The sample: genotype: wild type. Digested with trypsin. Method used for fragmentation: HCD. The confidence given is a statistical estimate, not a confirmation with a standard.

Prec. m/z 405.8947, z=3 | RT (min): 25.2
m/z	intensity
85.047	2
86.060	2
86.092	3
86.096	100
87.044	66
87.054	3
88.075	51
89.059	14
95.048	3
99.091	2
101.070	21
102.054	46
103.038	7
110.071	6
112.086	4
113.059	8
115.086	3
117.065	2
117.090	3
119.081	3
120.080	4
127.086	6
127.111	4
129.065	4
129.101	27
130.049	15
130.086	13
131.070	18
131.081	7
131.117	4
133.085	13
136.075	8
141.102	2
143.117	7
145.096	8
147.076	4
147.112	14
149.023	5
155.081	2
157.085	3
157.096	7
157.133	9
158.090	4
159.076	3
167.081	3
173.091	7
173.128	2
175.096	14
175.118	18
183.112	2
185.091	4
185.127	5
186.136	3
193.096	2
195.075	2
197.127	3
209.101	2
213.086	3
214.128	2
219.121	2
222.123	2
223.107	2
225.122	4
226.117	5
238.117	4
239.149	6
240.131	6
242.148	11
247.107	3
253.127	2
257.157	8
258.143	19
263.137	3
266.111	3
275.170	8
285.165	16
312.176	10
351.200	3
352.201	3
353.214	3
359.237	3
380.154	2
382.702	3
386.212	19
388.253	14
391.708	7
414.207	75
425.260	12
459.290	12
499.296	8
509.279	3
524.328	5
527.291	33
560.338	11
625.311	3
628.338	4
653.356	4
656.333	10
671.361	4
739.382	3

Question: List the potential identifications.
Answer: {"(cam)-RAELETALQK": 0.85, "anything else": 0.15}

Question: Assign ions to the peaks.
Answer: 86.096: L/I immonium | 414.207: b3 | 102.054: E immonium | 527.291: b4 | 129.101: y1-18 | 101.070: Q immonium | 386.212: a3 | 258.143: y2-17 | 285.165: b2 | 388.253: y3 | 147.112: y1 | 130.086: y1-17 | 459.290: y4 | 560.338: y5 | 656.333: b5 | 275.170: y2 | 499.296: a4 | 257.157: y2-18 | 112.086: R-17 immonium | 628.338: a5 | 671.361: y6-18 | 186.136: a1 | 509.279: b4-18 | 214.128: b1

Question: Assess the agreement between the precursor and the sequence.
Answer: Theory gives m/z 405.8946; the error is then +0.3 ppm.